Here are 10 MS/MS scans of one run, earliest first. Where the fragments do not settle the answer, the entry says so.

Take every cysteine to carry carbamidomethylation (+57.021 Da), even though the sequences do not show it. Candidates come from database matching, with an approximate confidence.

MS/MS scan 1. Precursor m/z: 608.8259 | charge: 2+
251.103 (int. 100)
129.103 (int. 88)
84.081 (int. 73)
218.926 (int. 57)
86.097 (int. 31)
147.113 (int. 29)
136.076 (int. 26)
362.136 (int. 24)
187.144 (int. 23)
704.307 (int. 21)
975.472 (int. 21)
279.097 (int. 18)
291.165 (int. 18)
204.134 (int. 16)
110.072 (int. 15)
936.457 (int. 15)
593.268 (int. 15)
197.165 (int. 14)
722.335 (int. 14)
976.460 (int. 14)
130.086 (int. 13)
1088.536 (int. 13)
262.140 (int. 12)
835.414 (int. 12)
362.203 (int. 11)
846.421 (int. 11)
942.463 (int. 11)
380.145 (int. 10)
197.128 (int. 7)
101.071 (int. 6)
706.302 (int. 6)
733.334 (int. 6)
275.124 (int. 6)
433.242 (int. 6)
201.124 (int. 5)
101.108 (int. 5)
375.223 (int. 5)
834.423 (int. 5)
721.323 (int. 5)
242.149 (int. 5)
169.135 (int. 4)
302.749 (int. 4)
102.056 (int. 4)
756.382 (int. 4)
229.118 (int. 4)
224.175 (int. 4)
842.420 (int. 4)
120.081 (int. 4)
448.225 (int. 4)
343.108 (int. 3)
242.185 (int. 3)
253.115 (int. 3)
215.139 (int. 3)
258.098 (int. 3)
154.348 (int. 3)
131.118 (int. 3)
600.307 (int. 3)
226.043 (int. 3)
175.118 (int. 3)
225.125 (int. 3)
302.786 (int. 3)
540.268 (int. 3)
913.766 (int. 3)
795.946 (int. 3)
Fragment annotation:
m/z 147.113: y1 +K
m/z 262.140: y2 +D
m/z 375.223: y3 +L
m/z 733.334: y6 +DNE
m/z 846.421: y7 +L
m/z 975.472: y8 +E
m/z 1088.536: y9 +I
m/z 242.185: b2 +KI
m/z 842.420: b7
m/z 129.103: y1-H2O
m/z 130.086: y1-NH3
m/z 224.175: b2-H2O
m/z 291.165: b5-H2O++
m/z 101.108: a1
m/z 600.307: p-NH3++
m/z 84.081: imm K-NH3
m/z 86.097: imm L/I
m/z 102.056: imm E
Candidate sequences:
* KIELDNELDK 99%
Precursor mass error: +2.1 ppm
From protein: Paramyosin, short form (Prm, P35416)
Order not fixed by the main ion series: D5-E7

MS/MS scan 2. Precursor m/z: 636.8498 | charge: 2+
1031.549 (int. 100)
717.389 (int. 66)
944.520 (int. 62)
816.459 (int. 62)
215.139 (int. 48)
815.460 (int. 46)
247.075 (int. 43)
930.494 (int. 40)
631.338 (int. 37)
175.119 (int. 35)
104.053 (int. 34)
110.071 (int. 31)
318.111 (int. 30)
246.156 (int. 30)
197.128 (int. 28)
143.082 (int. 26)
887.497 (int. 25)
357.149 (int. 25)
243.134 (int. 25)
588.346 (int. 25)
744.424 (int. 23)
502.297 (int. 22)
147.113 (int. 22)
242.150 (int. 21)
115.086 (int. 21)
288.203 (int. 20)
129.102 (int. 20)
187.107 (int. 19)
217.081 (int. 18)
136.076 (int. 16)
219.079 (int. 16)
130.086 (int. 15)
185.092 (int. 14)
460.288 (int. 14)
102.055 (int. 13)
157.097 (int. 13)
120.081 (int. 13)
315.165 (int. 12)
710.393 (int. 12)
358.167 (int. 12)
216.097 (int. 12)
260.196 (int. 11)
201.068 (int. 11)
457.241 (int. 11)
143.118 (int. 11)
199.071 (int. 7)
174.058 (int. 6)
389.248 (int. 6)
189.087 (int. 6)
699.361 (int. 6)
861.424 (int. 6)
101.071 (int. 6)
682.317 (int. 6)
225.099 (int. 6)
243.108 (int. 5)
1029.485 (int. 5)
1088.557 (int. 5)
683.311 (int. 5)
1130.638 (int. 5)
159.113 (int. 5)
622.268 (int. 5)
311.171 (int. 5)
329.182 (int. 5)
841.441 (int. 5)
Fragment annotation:
m/z 175.119: y1 +R
m/z 288.203: y2 +L
m/z 389.248: y3 +T
m/z 460.288: y4 +A
m/z 588.346: y5 +Q
m/z 717.389: y6 +E
m/z 816.459: y7 +V
m/z 887.497: y8 +A
m/z 944.520: y9 +G
m/z 1031.549: y10 +S
m/z 143.082: b2 +AA
m/z 242.150: b3 +V
m/z 329.182: b4 +S
m/z 457.241: b6 +GA
m/z 311.171: b4-H2O
m/z 115.086: a2
m/z 216.097: internal-SGA
m/z 315.165: internal-AVSG
m/z 101.071: imm Q
m/z 102.055: imm E
Candidate sequences:
* AAVSGAVEQATLR 99%
Precursor mass error: +1.3 ppm
From protein: Pyrroline-5-carboxylate reductase (P5cr-2, Q9VEJ3)
Order not fixed by the main ion series: none

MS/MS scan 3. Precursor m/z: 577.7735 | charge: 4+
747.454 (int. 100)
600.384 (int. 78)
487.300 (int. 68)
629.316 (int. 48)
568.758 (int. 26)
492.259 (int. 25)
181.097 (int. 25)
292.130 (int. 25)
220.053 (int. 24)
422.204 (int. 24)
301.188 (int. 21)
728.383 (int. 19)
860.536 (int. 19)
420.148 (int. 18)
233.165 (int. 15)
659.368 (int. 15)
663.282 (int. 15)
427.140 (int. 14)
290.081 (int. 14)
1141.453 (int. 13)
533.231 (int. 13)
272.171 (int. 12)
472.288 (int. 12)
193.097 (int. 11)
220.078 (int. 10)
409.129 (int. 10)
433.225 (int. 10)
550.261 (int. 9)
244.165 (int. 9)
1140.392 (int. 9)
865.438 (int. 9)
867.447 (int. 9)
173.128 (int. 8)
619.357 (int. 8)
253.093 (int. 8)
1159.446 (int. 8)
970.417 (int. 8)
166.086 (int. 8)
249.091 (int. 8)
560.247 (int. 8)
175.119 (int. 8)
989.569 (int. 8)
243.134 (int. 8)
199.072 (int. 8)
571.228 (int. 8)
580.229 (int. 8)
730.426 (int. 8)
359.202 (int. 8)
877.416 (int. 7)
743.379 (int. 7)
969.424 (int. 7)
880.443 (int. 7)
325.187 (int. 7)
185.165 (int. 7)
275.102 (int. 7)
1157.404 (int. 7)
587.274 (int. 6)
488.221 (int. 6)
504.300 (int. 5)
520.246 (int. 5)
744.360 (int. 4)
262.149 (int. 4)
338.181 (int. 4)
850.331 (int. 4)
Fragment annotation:
m/z 244.165: y2 +PK
m/z 487.300: y4 +SR
m/z 600.384: y5 +I
m/z 747.454: y6 +F
m/z 860.536: y7 +L
m/z 989.569: y8 +E
m/z 292.130: b2 +YQ
m/z 580.229: b10++
m/z 730.426: y6-NH3
m/z 275.102: b2-NH3
m/z 1141.453: b10-H2O
m/z 571.228: b10-H2O++
Candidate sequences:
* YQQVDHDDGTCELFISRPK 90%
Precursor mass error: +2.6 ppm
From protein: Stretchin-Mlck, isoform R (Strn-Mlck, A1ZA73)
Order not fixed by the main ion series: Y1-Q2, Q3-T10, S16-R17, P18-K19

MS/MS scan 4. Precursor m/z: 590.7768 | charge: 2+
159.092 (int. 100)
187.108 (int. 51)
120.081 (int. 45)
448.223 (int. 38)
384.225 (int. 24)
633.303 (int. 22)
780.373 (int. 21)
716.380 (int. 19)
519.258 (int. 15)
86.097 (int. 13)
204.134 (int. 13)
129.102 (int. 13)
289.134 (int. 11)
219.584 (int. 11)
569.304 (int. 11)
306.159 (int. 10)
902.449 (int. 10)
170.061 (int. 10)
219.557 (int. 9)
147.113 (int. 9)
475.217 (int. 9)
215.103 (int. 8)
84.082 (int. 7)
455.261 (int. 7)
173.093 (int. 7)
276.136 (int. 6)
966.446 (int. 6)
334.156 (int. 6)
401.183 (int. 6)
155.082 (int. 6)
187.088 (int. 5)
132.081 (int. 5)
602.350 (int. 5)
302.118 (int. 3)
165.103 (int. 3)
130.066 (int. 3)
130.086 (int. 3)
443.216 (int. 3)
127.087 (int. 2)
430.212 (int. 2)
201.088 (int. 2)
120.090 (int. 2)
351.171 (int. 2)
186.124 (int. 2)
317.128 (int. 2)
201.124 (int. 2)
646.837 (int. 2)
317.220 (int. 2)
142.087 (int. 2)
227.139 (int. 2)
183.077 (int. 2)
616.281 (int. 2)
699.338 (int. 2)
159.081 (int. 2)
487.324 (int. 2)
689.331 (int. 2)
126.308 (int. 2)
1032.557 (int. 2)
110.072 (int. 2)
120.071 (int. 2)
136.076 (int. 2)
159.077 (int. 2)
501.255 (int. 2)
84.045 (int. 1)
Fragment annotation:
m/z 147.113: y1 +K
m/z 351.171: y3 +GM(+15.99)
m/z 448.223: y4 +P
m/z 519.258: y5 +A
m/z 633.303: y6 +N
m/z 780.373: y7 +F
m/z 966.446: y8 +W
m/z 215.103: b2 +DV
m/z 401.183: b3 +W
m/z 129.102: y1-H2O
m/z 130.086: y1-NH3
m/z 276.136: y2-H2O
m/z 384.225: y4-CH4SO
m/z 430.212: y4-H2O
m/z 455.261: y5-CH4SO
m/z 569.304: y6-CH4SO
m/z 616.281: y6-NH3
m/z 902.449: y8-CH4SO
m/z 475.217: y8-NH3++
m/z 187.108: a2
m/z 127.087: internal-PG-CO
m/z 155.082: internal-PG
m/z 302.118: internal-PGM(+15.99)
m/z 306.159: internal-WF-CO
m/z 334.156: internal-WF
m/z 84.082: imm K-NH3
m/z 120.081: imm F
m/z 159.092: imm W
Candidate sequences:
* DVWFNAPGM(+15.99)K 98%
Precursor mass error: +0.6 ppm
From protein: NADH dehydrogenase [ubiquinone] 1 alpha subcomplex subunit 10, mitochondrial (ND-42, P91929)
Order not fixed by the main ion series: D1-V2, G8-M9

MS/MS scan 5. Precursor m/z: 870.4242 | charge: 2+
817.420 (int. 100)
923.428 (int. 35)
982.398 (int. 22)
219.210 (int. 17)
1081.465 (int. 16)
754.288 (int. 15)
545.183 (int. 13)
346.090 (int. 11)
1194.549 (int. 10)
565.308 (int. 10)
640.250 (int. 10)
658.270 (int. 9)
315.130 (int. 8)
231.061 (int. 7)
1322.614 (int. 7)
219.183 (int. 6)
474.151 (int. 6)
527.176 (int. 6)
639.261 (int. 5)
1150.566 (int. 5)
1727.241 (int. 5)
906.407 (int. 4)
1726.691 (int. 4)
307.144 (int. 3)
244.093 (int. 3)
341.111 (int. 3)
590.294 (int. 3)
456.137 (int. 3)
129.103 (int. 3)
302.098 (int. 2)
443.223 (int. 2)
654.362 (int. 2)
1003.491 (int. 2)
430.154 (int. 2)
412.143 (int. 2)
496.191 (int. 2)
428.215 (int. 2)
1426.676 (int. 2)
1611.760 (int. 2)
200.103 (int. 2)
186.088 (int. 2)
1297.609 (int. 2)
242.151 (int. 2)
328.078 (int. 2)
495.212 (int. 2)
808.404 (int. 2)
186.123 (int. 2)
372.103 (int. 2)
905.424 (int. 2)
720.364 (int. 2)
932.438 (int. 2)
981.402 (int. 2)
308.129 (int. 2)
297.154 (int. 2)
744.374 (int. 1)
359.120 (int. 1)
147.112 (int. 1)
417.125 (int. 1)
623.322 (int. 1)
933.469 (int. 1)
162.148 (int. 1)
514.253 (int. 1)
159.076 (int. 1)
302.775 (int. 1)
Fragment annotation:
m/z 623.322: y5
m/z 720.364: y6 +P
m/z 817.420: y7 +P
m/z 932.438: y8 +D
m/z 1003.491: y9 +A
m/z 1150.566: y10 +F
m/z 1297.609: y11 +F
m/z 1426.676: y12 +E
m/z 1611.760: y14 +GQ
m/z 186.123: b2 +KG
m/z 443.223: b4 +QE
m/z 590.294: b5 +F
m/z 808.404: b7 +FA
m/z 923.428: b8 +D
m/z 744.374: b13++
m/z 297.154: b3-NH3
m/z 905.424: b8-H2O
m/z 906.407: b8-NH3
m/z 186.088: internal-GQ
m/z 315.130: internal-GQE
m/z 565.308: internal-PPRVD
Candidate sequences:
* KGQEFFADPPRVDAY 99%
Precursor mass error: +1.4 ppm
From protein: GH23780p (ND-15, Q7K1C0)
Order not fixed by the main ion series: R11-D13, A14-Y15

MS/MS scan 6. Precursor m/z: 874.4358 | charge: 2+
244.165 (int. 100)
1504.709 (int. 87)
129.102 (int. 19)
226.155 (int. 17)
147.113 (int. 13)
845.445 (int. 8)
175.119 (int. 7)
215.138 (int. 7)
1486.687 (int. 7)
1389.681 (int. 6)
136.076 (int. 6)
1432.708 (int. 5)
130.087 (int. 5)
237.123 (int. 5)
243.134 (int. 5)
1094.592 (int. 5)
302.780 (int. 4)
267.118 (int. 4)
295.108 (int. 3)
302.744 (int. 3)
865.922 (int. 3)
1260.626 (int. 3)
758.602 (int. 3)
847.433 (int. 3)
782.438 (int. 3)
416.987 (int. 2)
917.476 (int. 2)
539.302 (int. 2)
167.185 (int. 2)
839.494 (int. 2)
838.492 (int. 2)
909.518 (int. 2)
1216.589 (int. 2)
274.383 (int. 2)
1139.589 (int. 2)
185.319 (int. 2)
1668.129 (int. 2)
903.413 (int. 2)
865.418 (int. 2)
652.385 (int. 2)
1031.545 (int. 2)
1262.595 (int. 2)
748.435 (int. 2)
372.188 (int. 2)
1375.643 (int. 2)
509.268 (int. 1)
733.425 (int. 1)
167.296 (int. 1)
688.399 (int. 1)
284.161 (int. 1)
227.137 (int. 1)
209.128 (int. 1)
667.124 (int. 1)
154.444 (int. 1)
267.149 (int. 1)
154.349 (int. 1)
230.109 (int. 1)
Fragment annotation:
m/z 147.113: y1 +K
m/z 244.165: y2 +P
m/z 903.413: y7
m/z 243.134: b2 +EL
m/z 845.445: b7
m/z 1260.626: b10 +WTQ
m/z 1389.681: b11 +E
m/z 1504.709: b12 +D
m/z 129.102: y1-H2O
m/z 130.087: y1-NH3
m/z 226.155: y2-H2O
m/z 227.137: y2-NH3
m/z 372.188: b3-H2O
m/z 1486.687: b12-H2O
m/z 215.138: a2
m/z 865.922: p-NH3++
Candidate sequences:
* ELFALRDWTQEDPK 99%
Precursor mass error: -0.4 ppm
From protein: Succinate--CoA ligase [ADP-forming] subunit beta, mitochondrial (ScsbetaA, Q95U38)
Order not fixed by the main ion series: E1-L2, F3-D7, W8-Q10

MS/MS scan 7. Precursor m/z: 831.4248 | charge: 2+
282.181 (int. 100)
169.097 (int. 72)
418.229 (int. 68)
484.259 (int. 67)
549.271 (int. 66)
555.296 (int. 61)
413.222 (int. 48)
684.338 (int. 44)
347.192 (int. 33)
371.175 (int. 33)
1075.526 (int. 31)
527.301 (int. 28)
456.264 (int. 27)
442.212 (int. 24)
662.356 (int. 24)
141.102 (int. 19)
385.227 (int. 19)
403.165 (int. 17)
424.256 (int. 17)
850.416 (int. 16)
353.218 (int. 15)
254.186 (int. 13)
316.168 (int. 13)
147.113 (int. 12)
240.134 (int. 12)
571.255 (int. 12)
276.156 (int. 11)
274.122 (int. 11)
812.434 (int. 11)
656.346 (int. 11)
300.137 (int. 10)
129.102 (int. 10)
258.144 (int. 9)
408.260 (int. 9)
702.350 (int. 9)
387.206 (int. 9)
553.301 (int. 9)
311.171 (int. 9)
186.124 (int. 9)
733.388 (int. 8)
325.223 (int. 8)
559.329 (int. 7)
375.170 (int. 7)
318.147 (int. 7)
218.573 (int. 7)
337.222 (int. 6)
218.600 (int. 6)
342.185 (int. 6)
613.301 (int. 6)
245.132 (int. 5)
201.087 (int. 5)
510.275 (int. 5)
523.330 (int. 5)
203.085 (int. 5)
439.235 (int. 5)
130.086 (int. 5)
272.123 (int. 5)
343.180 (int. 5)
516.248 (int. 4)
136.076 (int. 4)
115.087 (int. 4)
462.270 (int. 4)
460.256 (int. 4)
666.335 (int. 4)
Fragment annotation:
m/z 147.113: y1 +K
m/z 850.416: y7
m/z 1075.526: y9 +PQ
m/z 812.434: b8
m/z 130.086: y1-NH3
m/z 353.218: b4-CH4SO
m/z 129.102: a2
Candidate sequences:
* VGLM(+15.99)GIPQPFCDAIK 60%

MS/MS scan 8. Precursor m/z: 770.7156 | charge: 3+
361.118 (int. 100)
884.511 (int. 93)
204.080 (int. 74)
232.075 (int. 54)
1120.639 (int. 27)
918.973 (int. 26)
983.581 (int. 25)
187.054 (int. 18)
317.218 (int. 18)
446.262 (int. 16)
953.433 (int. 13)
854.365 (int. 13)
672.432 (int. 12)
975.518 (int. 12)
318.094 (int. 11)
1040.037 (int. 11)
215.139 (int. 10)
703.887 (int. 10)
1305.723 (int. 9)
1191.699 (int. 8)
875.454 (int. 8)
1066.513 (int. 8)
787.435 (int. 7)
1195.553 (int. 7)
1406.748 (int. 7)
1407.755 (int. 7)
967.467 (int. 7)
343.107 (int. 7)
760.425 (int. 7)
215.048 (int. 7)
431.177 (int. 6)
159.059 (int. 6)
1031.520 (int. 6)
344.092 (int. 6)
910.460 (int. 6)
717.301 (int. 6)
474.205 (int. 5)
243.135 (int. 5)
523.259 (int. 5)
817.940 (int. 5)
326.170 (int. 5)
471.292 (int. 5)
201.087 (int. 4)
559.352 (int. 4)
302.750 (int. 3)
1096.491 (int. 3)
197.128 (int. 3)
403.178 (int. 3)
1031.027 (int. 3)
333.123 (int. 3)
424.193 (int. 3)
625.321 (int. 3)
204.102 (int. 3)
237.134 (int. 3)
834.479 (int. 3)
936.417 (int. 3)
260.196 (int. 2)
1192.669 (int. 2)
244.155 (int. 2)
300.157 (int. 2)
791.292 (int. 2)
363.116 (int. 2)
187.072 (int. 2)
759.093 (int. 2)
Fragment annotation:
m/z 260.196: y2 +LK
m/z 317.218: y3 +G
m/z 446.262: y4 +E
m/z 559.352: y5 +I
m/z 672.432: y6 +L
m/z 884.511: y8 +PD
m/z 983.581: y9 +V
m/z 1120.639: y10 +H
m/z 1305.723: y12 +NA
m/z 1406.748: y13 +T
m/z 703.887: y13++
m/z 760.425: y14++ +I
m/z 817.940: y15++ +D
m/z 875.454: y16++ +D
m/z 918.973: y17++ +S
m/z 975.518: y18++ +I
m/z 1040.037: y19++ +E
m/z 232.075: b2 +CA
m/z 361.118: b3 +E
m/z 474.205: b4 +I
m/z 791.292: b7 +SDD
m/z 910.460: y17-NH3++
m/z 1031.027: y19-H2O++
m/z 1031.520: y19-NH3++
m/z 343.107: b3-H2O
m/z 204.080: a2
m/z 333.123: a3
m/z 187.072: internal-EG
m/z 197.128: internal-VP
m/z 201.087: internal-AE
m/z 215.139: internal-IT
m/z 237.134: internal-HV
m/z 243.135: internal-EI
m/z 300.157: internal-IEG
m/z 318.094: internal-SDD
m/z 326.170: internal-PDL
m/z 424.193: internal-TNAH
m/z 431.177: internal-ISDD
m/z 625.321: internal-PDLIEG
m/z 1407.755: y13 isotope
Candidate sequences:
* CAEISDDITNAHVPDLIEGLK 99%
Precursor mass error: +1.7 ppm
From protein: Bent, isoform F (bt, D1YSG0)
Order not fixed by the main ion series: C1-A2, N10-A11, P14-D15, L20-K21

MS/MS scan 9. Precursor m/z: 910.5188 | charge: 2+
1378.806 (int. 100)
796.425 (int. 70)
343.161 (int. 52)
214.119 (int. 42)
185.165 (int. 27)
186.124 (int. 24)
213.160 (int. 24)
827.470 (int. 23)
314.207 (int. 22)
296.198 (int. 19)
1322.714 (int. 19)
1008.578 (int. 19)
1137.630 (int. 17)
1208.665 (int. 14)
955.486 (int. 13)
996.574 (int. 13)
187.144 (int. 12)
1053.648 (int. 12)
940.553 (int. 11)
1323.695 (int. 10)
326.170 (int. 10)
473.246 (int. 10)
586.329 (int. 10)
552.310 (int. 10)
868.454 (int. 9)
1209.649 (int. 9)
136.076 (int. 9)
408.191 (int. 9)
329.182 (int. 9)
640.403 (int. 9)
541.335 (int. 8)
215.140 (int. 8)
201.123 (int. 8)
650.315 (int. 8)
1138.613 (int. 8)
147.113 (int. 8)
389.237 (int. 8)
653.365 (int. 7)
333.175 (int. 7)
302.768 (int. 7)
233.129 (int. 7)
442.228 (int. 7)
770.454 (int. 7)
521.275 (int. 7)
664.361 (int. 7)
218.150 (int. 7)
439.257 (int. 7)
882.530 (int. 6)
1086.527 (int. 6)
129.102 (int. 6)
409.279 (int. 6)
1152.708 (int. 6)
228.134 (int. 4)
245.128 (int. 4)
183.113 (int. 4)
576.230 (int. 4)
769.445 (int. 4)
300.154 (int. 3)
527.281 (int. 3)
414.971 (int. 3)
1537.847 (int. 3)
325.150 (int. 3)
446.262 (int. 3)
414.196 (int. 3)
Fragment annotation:
m/z 473.246: y5
m/z 586.329: y6 +L
m/z 770.454: y8 +AI
m/z 827.470: y9 +G
m/z 940.553: y10 +I
m/z 1053.648: y11 +I
m/z 1152.708: y12 +V
m/z 1378.806: y14 +PE
m/z 214.119: b2 +NV
m/z 343.161: b3 +E
m/z 442.228: b4 +V
m/z 325.150: b3-H2O
m/z 521.275: b5-H2O
m/z 650.315: b6-H2O
m/z 186.124: a2
m/z 326.170: internal-EVP
m/z 439.257: internal-PEVI
Candidate sequences:
* NVEVPEVIIGAILGPSGR 99%
Precursor mass error: +1.5 ppm
Order not fixed by the main ion series: N1-V2, P5-E6, A11-I12, G14-R18

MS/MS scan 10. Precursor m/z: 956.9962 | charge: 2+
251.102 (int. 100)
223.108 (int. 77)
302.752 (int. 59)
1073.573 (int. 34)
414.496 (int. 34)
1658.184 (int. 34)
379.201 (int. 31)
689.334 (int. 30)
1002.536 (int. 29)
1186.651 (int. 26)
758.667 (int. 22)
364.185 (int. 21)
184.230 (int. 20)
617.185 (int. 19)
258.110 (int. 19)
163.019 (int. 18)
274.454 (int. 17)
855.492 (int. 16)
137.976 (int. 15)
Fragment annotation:
m/z 379.201: y3 +TMK
m/z 689.334: y5 +FY
m/z 1002.536: y8 +SLI
m/z 1073.573: y9 +A
m/z 1186.651: y10 +L
m/z 251.102: b2 +SY
m/z 364.185: b3 +L
m/z 223.108: a2
Candidate sequences:
* SYLEFSLASLIFYTMK 90%
Precursor mass error: +4.5 ppm
From protein: ATP synthase subunit gamma, mitochondrial (ATPsyngamma, O01666)
Order not fixed by the main ion series: S1-Y2, E4-S6, S9-I11, F12-Y13, T14-K16

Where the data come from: Organism of origin: Drosophila melanogaster. The study examines how the CELF family RNA-binding protein Bruno 1 (Bru1) controls myofibril assembly, growth and maturation and a developmental splicing transition in Drosophila indirect flight muscle. Whole-proteome label-free mass spectrometry compared control (w1118) and bru1 mutant (bru1M2) flight muscle at 72 h after puparium formation and in 1-day adults, with 4 biological replicates per genotype, alongside mRNA-Seq. Conditions of this sample: material: flight muscle. Proteins were digested with trypsin. Note that the data were acquired on Q Exactive HF with HCD fragmentation.